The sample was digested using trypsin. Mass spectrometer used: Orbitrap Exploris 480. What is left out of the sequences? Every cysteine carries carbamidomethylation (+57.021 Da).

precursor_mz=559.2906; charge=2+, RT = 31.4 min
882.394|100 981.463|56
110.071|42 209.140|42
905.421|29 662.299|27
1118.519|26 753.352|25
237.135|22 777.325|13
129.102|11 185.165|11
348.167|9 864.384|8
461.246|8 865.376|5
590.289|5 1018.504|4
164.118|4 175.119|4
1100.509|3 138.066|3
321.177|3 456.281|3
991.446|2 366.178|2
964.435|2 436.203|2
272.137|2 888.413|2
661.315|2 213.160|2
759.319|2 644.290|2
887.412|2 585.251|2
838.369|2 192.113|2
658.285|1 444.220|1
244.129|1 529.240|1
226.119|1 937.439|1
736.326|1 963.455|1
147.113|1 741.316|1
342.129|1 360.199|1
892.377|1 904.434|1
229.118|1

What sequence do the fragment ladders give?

The uncharged mass of the precursor at m/z 559.2906 (2+) is 1116.567 Da.

From the C-terminus, the y series, with water plus one proton (19.018) as its origin:
y1 147.113: +128.095 = K
y3 321.177: +174.064 = possibly S + S
y4 436.203: +115.026 = D
y6 662.299: +226.096 = a mass that would fit E + P
y7 777.325: +115.026 = D
y8 905.421: +128.096 = K
y9 1018.504: +113.083 = L/I
From the final y ion to the full peptide (MH+): 99.07 = V

Series: b; read from: N-terminus; start: a proton (1.007):
b2 213.160: +212.153 = a mass that would fit L/I + V
b4 456.281: +243.121 = a mass that would fit D + K, or R + S

The steps fix VLKD<gap 226.096>D<gap 174.064>K, where a mass stands for residues that they leave open. L is written for L/I.

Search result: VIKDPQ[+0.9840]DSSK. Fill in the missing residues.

226.096 = PQ[+0.9840] (calculated 226.095)
174.064 = SS (calculated 174.064)
Peptide mass: 1116.566 Da (calculated).

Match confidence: very strong
Peaks accounted for: 129.102 [y1-H2O], 147.113 [y1], 185.165 [a2], 213.160 [b2], 321.177 [y3], 436.203 [y4], 456.281 [b4], 644.290 [y6-H2O], 662.299 [y6], 759.319 [y7-H2O], 777.325 [y7], 887.412 [y8-H2O], 888.413 [y8-H2O+i], 905.421 [y8], 1018.504 [y9]